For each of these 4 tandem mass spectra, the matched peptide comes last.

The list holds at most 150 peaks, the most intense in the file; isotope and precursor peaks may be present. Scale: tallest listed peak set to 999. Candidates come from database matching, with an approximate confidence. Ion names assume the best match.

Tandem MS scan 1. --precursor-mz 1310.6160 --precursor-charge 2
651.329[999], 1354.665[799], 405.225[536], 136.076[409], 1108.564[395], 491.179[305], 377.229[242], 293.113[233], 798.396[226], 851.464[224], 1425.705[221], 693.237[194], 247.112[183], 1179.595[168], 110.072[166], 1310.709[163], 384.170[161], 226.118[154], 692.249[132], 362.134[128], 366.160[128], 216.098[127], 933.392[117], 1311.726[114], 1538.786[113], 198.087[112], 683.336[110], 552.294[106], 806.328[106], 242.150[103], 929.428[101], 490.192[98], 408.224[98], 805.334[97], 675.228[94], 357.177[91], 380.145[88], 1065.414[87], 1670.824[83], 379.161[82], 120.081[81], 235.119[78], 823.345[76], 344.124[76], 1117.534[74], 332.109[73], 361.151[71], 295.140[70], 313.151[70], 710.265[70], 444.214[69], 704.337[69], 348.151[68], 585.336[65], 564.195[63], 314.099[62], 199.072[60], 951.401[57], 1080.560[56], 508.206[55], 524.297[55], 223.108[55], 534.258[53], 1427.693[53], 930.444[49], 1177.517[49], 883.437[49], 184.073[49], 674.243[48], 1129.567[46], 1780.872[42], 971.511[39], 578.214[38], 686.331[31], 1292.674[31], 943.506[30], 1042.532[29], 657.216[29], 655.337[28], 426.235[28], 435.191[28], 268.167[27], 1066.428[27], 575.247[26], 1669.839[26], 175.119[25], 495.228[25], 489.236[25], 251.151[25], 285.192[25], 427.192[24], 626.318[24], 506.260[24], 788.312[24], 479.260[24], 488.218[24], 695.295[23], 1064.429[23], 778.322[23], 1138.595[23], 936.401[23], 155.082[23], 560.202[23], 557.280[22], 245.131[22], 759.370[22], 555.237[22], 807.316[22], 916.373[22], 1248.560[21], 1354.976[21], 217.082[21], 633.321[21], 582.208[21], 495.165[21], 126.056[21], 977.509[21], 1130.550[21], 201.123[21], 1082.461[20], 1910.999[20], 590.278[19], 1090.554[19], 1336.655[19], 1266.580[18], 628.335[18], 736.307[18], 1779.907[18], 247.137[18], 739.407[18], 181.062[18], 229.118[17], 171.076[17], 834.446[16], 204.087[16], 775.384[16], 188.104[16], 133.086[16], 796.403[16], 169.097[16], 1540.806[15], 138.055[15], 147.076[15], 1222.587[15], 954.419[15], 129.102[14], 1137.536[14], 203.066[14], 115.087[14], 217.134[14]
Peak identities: y2+ +PM at 247.112, y3+ +H at 384.170, y6+ +PGL at 651.329, y7+ +F at 798.396, y8+ +M at 929.428, y9+ +I at 1042.532, y10+ +S at 1129.567, y12+ +PQ at 1354.665, y13+ +A at 1425.705, y14+ +L at 1538.786, y15+ +M at 1669.839, b2+ +QS at 216.098, b3+ +Y at 379.161, b4+ +E at 508.206, b6+ +SD at 710.265, b7+ +L at 823.345, b8+ +Q at 951.401, b9+ +M at 1082.461, b11+ +LA at 1266.580, y3-H2O+ at 366.160, y12-H2O+ at 1336.655, y16-NH3+ at 1780.872, b2-H2O+ at 198.087, b2-NH3+ at 199.072, b3-H2O+ at 361.151, b3-NH3+ at 362.134, b4-H2O+ at 490.192, b4-NH3+ at 491.179, b5-NH3+ at 578.214, b6-H2O+ at 692.249, b6-NH3+ at 693.237, b7-H2O+ at 805.334, b7-NH3+ at 806.328, b8-H2O+ at 933.392, b9-H2O+ at 1064.429, b9-NH3+ at 1065.414, b10-H2O+ at 1177.517, b11-H2O+ at 1248.560, a2+ at 188.104, internal PG at 155.082, internal AP at 169.097, internal SI at 201.123, internal SD at 203.066, internal ES at 217.082, internal PQ at 226.118, internal DL at 229.118, internal HP at 235.119, internal LQ at 242.150, internal ML at 245.131, internal LH at 251.151, internal PGL at 268.167, internal YE at 293.113, internal PQS-H2O at 295.140, internal PQS at 313.151, internal ESD-H2O at 314.099, internal ESD at 332.109, internal DLQ at 357.177, internal SYE at 380.145, internal PGLH at 405.225, internal PQSI at 426.235, internal DLQM at 488.218, Imm-H at 110.072, Imm-F at 120.081, Imm-Y at 136.076
Leading candidate: QSYESDLQMLAPQSIMFPGLHPM (high)
Explained intensity: 66% | Order not fixed by the main ion series: Q1-S2, S5-D6, P12-Q13, P18-L20, P22-M23

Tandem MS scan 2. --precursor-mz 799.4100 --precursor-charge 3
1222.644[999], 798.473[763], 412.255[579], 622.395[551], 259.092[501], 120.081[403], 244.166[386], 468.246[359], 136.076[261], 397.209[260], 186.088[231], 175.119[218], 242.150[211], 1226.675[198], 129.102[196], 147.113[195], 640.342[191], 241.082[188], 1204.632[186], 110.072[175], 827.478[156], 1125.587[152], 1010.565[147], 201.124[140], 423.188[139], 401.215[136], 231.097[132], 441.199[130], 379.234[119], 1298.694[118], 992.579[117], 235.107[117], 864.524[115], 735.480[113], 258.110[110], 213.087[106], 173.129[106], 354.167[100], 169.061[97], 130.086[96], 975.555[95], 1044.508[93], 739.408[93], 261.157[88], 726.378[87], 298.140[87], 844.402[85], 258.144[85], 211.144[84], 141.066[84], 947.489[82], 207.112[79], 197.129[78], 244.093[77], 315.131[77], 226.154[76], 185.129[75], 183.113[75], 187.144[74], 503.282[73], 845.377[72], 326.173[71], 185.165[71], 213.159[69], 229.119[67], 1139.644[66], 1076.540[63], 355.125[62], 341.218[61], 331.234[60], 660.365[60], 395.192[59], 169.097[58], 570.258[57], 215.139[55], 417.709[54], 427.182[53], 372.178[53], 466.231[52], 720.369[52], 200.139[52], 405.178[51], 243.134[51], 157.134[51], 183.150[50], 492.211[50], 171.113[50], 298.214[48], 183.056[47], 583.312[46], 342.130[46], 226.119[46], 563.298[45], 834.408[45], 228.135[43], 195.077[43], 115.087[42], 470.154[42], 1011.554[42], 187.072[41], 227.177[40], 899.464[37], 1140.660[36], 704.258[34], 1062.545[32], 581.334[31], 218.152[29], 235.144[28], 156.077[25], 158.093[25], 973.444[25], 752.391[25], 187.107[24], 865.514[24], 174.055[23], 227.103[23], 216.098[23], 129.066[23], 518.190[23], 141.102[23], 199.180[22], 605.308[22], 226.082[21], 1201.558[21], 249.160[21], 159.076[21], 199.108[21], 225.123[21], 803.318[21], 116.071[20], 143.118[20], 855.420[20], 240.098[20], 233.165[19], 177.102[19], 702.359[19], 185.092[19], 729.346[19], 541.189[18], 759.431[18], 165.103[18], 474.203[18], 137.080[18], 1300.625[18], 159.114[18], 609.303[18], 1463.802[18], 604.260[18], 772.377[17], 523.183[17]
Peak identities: y1+ +K at 147.113, y4+ +NIE at 503.282, y5+ +H at 640.342, y6+ +V at 739.408, y9+ +GTI at 1010.565, y10+ +N[Deamidated] at 1125.587, y10++ at 563.298, y11+ +P at 1222.644, b2+ +AN at 186.088, b3+ +E at 315.131, y1-H2O+ at 129.102, y1-NH3+ at 130.086, y2-H2O+ at 258.144, y11-H2O+ at 1204.632, b2-NH3+ at 169.061, b4-NH3+ at 355.125, b5-NH3+ at 470.154, b6-NH3+ at 541.189, b7-NH3+ at 704.258, b8-NH3+ at 803.318, a2+ at 158.093, internal LGA at 242.150, internal GDA at 244.093, internal LPN[Deamidated] at 326.173, internal VLGA at 341.218, internal ALPN[Deamidated] at 397.209, internal PN[Deamidated]GTIV at 583.312, Imm-H at 110.072, Imm-Y at 136.076, Imm-Y isotope at 137.080
Leading candidate: ANEGDAYVLGALPN[Deamidated]GTIVHNIEK (fairly high)
Explained intensity: 29% | Order not fixed by the main ion series: A1-N2, G4-L12, G15-I17, N20-E22

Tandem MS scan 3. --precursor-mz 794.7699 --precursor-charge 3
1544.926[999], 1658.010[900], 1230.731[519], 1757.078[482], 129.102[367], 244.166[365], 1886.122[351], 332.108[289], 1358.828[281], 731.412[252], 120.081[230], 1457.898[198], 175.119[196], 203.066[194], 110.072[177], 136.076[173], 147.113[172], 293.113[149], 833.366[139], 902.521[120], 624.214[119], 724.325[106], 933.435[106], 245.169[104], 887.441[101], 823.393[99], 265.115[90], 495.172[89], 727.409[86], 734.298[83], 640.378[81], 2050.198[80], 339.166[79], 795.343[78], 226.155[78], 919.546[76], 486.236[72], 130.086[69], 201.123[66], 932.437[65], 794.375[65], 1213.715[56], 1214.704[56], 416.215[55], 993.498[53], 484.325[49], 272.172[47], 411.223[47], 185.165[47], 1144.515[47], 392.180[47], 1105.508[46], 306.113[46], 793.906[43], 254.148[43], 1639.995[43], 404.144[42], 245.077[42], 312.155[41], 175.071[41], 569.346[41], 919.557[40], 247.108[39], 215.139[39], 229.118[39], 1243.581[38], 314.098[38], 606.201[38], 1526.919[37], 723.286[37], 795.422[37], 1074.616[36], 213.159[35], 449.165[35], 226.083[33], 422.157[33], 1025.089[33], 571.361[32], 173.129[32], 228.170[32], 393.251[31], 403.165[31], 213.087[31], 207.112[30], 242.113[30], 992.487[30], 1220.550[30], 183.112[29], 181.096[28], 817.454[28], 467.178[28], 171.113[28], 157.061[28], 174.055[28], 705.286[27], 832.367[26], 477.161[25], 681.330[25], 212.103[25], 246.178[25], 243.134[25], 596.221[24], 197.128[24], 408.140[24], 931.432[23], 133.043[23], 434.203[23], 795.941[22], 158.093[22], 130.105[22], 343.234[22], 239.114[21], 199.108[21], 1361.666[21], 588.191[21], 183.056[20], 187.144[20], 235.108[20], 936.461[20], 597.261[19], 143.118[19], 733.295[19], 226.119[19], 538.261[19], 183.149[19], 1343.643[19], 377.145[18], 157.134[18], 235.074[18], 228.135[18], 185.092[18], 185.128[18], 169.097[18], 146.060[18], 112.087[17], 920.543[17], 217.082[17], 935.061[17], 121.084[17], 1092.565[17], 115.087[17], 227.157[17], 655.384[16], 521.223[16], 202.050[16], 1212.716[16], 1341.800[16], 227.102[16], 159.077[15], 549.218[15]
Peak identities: y1+ +R at 175.119, y2+ +P at 272.172, y5+ +PSI at 569.346, y8+ +PPR at 919.546, y11+ +PTL at 1230.731, y12+ +K at 1358.828, y13+ +V at 1457.898, y14+ +S at 1544.926, y15+ +I at 1658.010, y16+ +V at 1757.078, y17+ +E at 1886.122, y18++ +Y at 1025.089, b2+ +SD at 203.066, b3+ +E at 332.108, b4+ +Y at 495.172, b5+ +E at 624.214, b6+ +V at 723.286, y1-NH3+ at 158.093, y4-NH3++ at 228.135, y8-NH3+ at 902.521, y11-H2O+ at 1212.716, y11-NH3+ at 1213.715, y12-NH3+ at 1341.800, y14-H2O+ at 1526.919, y15-H2O+ at 1639.995, b3-H2O+ at 314.098, b4-H2O+ at 477.161, b5-H2O+ at 606.201, a2+ at 175.071, a4+ at 467.178, a5+ at 596.221, internal PT-CO at 171.113, internal IS-CO at 173.129, internal PT-H2O at 181.096, internal IS-H2O at 183.112, internal PS at 185.092, internal VI-CO at 185.165, internal TL-CO at 187.144, internal TL-H2O at 197.128, internal PT at 199.108, internal IS at 201.123, internal VI at 213.159, internal TL at 215.139, internal DE-CO at 217.082, internal KP at 226.155, internal VK at 228.170, internal EV at 229.118, internal DE at 245.077, internal EY at 293.113, internal YEV at 392.180, internal EYE-H2O at 404.144, internal DEY at 408.140, internal EYE at 422.157, internal EYEV at 521.223, Imm-R-NH3 at 112.087, Imm-Y at 136.076, internal KP isotope at 227.157, y8+ isotope at 920.543
Leading candidate: SDEYEVISVKPTLPPRPSIPR picked at isotope +2 (high)
Explained intensity: 57% | Order not fixed by the main ion series: S1-D2, P11-L13, P14-R16, P17-I19

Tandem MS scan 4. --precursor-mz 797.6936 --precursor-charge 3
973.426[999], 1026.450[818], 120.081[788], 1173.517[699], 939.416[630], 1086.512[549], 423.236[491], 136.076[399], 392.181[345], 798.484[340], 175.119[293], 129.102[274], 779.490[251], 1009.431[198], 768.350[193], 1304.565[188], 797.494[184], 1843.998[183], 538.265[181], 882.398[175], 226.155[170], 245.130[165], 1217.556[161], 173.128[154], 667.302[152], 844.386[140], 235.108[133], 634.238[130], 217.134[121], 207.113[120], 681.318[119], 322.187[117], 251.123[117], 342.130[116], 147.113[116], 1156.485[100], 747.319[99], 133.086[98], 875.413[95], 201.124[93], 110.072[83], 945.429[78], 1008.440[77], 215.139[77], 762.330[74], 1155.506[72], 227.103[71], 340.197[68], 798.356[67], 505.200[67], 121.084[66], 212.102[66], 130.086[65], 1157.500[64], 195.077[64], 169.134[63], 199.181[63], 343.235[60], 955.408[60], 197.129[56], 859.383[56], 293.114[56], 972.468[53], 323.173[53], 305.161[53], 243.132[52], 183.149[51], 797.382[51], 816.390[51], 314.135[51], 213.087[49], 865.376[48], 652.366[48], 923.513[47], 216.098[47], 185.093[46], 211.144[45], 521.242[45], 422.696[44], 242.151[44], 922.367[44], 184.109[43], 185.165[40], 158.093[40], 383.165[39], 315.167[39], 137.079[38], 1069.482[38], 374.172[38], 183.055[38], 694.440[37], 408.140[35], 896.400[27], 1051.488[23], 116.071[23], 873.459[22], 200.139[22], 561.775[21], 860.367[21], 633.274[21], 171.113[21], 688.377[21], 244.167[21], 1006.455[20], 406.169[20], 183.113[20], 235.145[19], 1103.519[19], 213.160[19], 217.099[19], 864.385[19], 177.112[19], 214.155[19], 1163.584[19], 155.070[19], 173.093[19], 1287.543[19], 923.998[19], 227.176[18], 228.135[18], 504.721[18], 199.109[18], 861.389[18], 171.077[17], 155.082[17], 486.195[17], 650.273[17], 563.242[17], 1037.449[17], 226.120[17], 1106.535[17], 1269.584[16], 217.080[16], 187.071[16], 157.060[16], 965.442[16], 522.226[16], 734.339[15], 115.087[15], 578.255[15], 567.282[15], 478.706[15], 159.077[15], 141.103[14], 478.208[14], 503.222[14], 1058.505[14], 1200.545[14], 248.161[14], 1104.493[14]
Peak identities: y1+ +R at 175.119, y2+ +F at 322.187, y3+ +T at 423.236, y4+ +D at 538.265, y5+ +E at 667.302, y6+ +T at 768.350, y7+ +N at 882.398, y8+ +G at 939.416, y9+ +S at 1026.450, y10+ +F at 1173.517, y11+ +M at 1304.565, b2+ +NP at 212.102, b3+ +K at 340.197, b6+ +PED at 681.318, b7+ +Y at 844.386, b7++ at 422.696, b8+ +E at 973.426, b9+ +L at 1086.512, b10+ +M at 1217.556, y1-NH3+ at 158.093, y2-NH3+ at 305.161, y4-NH3+ at 521.242, y5-NH3+ at 650.273, y7-H2O+ at 864.385, y7-NH3+ at 865.376, y9-H2O+ at 1008.440, y9-NH3+ at 1009.431, y9-H2O++ at 504.721, y10-H2O+ at 1155.506, y10-NH3+ at 1156.485, y10-H2O++ at 578.255, y11-NH3+ at 1287.543, b2-NH3+ at 195.077, b3-NH3+ at 323.173, b8-H2O+ at 955.408, b8-H2O++ at 478.208, b8-NH3++ at 478.706, b9-NH3+ at 1069.482, a2+ at 184.109, a7+ at 816.390, a8+ at 945.429, internal PE-CO at 199.109, internal FS-CO at 207.113, internal EL-CO at 215.139, internal NT at 216.098, internal DT at 217.080, internal FS-H2O at 217.099, internal PK at 226.155, internal PE at 227.103, internal FS at 235.108, internal EL at 243.132, internal LM at 245.130, internal YE at 293.114, internal PED at 342.130, internal ELM at 374.172, internal EDY at 408.140, internal PKPED at 567.282, internal PEDYE at 634.238, internal PEDYEL at 747.319, Imm-F at 120.081, Imm-Y at 136.076, Imm-F isotope at 121.084, Imm-Y isotope at 137.079
Leading candidate: NPKPEDYELMFSGNTEDTFR picked at isotope +1 (high)
Explained intensity: 68% | Order not fixed by the main ion series: N1-P2, P4-D6

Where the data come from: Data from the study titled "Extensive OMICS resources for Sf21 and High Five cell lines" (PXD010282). Species in the dataset: Spodoptera frugiperda and Trichoplusia ni. The proteins underwent trypsin digestion. Multiply charged fragments may be listed at their singly charged m/z, since the data were charge-deconvoluted.